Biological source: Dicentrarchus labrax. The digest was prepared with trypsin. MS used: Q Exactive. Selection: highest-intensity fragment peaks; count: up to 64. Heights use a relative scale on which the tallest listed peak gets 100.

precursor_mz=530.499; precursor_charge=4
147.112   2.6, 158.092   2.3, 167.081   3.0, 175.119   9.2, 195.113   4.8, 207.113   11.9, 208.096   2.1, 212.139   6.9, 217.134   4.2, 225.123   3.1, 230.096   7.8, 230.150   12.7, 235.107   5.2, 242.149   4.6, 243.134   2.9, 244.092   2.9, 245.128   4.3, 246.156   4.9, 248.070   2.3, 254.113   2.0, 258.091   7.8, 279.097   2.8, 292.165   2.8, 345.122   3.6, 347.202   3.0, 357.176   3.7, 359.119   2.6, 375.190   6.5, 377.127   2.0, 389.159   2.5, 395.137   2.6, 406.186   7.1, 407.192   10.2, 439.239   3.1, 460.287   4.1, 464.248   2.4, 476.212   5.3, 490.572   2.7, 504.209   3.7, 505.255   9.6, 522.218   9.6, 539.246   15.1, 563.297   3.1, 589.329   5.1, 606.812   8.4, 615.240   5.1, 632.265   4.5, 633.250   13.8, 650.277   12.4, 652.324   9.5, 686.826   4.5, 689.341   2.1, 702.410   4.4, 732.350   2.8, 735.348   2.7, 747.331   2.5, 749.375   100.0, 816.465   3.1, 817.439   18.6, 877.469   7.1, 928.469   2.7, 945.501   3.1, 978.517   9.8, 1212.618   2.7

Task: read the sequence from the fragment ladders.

For precursor m/z 530.499 and charge 4+: neutral mass 2117.967 Da.

Start at 19.018 (water plus a proton) and follow the y series from the C-terminus:
y1 175.119: +156.101 = R
y2 246.156: +71.037 = A
y3 406.186: +160.030 = C(+57.02)
y4 505.255: +99.069 = V
y5 652.324: +147.069 = F
y6 749.375: +97.051 = P
y7 877.469: +128.094 = K
y8 978.517: +101.048 = T
y10 1212.618: +234.101 = a mass that would fit A + Y, or F + S, or H + P
The whole peptide (MH+) lies 906.36 above the last y ion, matching residues not identified by this step

b ladder, read from the N-terminal end, beginning with a proton (1.007):
b2 292.165: +291.158 = a mass that would fit K + Y
b3 407.192: +115.027 = D
b4 522.218: +115.026 = D
b5 650.277: +128.059 = Q
b6 747.331: +97.054 = P

Across the two ladders, b 747.331 to the complement of y 1212.618: 160.03 = C(+57.02)

Partial sequence: <291.158>DDQPC[+57.0215]<234.101>TKPFVC[+57.0215]AR.

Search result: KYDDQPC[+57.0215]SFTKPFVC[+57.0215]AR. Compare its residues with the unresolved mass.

291.158 = KY (calculated 291.158)
234.101 = SF (calculated 234.100)
Peptide mass: 2117.966 Da (calculated).

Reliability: near certain
Peaks accounted for: y1 (175.119) | y2 (246.156) | y3 (406.186) | y4 (505.255) | y5 (652.324) | y6 (749.375) | y6^2+ (375.190) | y7 (877.469) | y7^2+ (439.239) | y8 (978.517) | y9^2+ (563.297) | y10 (1212.618) | y10^2+ (606.812) | y11^2+ (686.826) | y12^2+ (735.348) | y12^3+ (490.572) | b2 (292.165) | b3 (407.192) | b4 (522.218) | b5 (650.277) | b6 (747.331) | y1-17 (158.092) | y3-17 (389.159) | y6-17 (732.350) | b4-18 (504.209) | b5-18 (632.265) | b5-17 (633.250) | SF-28 internal (207.113) | TK-18 internal (212.139) | PF-28 internal (217.134) | PC[+57.0215]-28 internal (230.096) | TK internal (230.150) | SF internal (235.107) | DQ internal (244.092) | PF internal (245.128) | C[+57.0215]S internal (248.070) | PC[+57.0215] internal (258.091) | YD internal (279.097) | PC[+57.0215]S internal (345.122) | DDQ internal (359.119) | C[+57.0215]SF-18 internal (377.127) | C[+57.0215]SF internal (395.137) | SFTK internal (464.248)